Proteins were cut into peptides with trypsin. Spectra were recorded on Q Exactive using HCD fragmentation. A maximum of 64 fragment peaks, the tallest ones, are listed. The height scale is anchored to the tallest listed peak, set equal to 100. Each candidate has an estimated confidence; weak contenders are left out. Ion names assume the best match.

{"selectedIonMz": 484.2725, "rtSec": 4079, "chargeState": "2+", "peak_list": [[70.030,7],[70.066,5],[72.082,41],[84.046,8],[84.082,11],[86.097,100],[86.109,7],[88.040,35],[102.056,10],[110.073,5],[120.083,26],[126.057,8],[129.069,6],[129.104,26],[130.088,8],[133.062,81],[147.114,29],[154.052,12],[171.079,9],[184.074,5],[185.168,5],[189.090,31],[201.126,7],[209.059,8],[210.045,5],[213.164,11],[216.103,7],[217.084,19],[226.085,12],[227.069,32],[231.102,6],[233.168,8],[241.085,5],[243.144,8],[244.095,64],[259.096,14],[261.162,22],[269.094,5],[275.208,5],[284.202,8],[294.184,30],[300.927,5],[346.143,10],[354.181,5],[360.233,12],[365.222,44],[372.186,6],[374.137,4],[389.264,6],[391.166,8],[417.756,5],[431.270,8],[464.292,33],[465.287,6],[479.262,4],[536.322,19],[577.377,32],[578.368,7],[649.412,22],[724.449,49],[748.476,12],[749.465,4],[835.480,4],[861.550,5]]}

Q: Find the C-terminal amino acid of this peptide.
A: K, that is, lysine.

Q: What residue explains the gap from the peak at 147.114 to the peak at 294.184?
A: The gap comes to 147.070. The residue that fits is phenylalanine (F), residue mass 147.068.

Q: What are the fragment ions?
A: 147.11 is y1, 294.18 is y2, 365.22 is y3, 464.29 is y4, 577.38 is y5, 724.45 is y6, 244.10 is b2, 391.17 is b3, 129.10 is y1-H2O, 130.09 is y1-NH3, 835.48 is y7-NH3, 226.09 is b2-H2O, 227.07 is b2-NH3, 374.14 is b3-NH3, 88.04 is a1, 216.10 is a2, 185.17 is internal-LV-CO, 213.16 is internal-LV, 233.17 is internal-FL-CO, 261.16 is internal-FL, 284.20 is internal-LVA, 360.23 is internal-FLV, 431.27 is internal-FLVA, 72.08 is imm V, 84.05 is imm Q-NH3, 84.08 is imm K-NH3, 86.10 is imm L/I, 120.08 is imm F

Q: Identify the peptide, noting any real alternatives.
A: {"DQFLVAFK": "99%"}

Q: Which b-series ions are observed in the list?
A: b2 and b3.

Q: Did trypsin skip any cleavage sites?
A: None present.

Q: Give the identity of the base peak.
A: Peak at m/z 86.097, assigned imm L/I: the immonium ion of leucine or isoleucine.